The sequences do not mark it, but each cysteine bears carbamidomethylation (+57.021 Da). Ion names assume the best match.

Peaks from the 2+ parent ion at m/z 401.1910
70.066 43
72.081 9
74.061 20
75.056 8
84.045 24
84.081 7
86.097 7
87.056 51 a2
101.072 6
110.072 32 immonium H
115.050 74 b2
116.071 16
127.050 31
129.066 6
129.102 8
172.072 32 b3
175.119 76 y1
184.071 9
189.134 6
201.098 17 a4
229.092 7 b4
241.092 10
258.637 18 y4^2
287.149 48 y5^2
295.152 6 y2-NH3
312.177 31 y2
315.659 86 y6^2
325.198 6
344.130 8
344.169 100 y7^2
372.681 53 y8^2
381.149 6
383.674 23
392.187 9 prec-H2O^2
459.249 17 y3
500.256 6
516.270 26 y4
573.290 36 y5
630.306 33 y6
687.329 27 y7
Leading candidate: GGGGGGFHR (secure)
Formula: C33H48N14O10; Theoretical neutral mass: 800.3678 Da; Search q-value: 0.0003

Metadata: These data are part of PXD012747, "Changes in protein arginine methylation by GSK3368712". Sample from Homo sapiens. The enzyme used for digestion was trypsin. Fragment ions were generated by HCD.